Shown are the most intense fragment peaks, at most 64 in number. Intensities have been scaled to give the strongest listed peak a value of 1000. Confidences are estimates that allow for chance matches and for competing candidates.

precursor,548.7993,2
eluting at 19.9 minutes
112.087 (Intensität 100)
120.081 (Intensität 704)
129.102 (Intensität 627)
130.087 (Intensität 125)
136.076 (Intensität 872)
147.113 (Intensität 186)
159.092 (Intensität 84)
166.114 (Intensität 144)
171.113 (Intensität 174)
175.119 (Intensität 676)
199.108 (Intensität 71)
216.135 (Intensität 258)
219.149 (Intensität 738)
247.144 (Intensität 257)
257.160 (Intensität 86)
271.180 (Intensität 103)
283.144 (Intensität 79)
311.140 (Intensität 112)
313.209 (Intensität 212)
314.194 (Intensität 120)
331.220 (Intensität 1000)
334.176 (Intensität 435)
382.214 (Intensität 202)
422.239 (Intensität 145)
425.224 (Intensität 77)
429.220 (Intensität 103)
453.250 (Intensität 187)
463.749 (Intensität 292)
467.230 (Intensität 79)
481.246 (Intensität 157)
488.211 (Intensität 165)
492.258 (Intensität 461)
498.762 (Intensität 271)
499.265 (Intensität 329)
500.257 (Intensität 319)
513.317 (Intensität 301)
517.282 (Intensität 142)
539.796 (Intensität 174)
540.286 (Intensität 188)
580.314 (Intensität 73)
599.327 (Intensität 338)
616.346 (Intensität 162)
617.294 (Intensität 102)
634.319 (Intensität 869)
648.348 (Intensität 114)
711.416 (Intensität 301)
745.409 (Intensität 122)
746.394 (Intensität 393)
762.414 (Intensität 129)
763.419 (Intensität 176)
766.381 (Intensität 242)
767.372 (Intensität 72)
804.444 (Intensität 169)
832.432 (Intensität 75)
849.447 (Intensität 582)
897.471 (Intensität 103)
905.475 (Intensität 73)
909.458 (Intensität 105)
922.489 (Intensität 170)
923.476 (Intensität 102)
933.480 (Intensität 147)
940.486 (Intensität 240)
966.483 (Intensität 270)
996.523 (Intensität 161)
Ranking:
#1 LGYFVADRR [99%]
Modified residues: none; Chemical formula: C50H77N15O13; Monoisotopic mass: 1095.5825 Da; Precursor error: +1.4 ppm; Explained intensity: 61%; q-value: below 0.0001; Source protein: Glutamine--tRNA ligase (glnS, B2UNE7); Protein positions: 526-534; Taxon: Akkermansia muciniphila; Measured neutral mass: 1095.584 Da; Order not shown by the fragments: A6-D7
Ion assignments: 112.087 [imm R-NH3]; 120.081 [imm F]; 136.076 [imm Y]; 171.113 [b(2)]; 175.119 [y(1)]; 219.149 [FV-CO internal]; 247.144 [FV internal]; 283.144 [YF-CO internal]; 311.140 [YF internal]; 313.209 [y(2)-H2O]; 314.194 [y(2)-NH3]; 331.220 [y(2)]; 334.176 [b(3)]; 382.214 [y(6)²⁺]; 429.220 [y(3)-NH3]; 453.250 [a(4)]; 463.749 [y(7)²⁺]; 467.230 [GYFV internal]; 481.246 [b(4)]; 492.258 [y(8)²⁺]; 500.257 [y(4)-NH3]; 517.282 [y(4)]; 539.796 [parent-H2O²⁺]; 540.286 [parent-NH3²⁺]; 580.314 [b(5)]; 599.327 [y(5)-NH3]; 616.346 [y(5)]; 745.409 [y(6)-H2O]; 746.394 [y(6)-NH3]; 763.419 [y(6)]; 766.381 [b(7)]; 909.458 [y(7)-NH3]; 922.489 [b(8)]; 966.483 [y(8)-NH3]

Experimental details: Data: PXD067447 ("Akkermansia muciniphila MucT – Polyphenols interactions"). Material from Akkermansia muciniphila ATCC BAA-835 was analysed. The digesting enzyme was trypsin. Mass spectrometer: Orbitrap Exploris 480. Fragmentation method: HCD.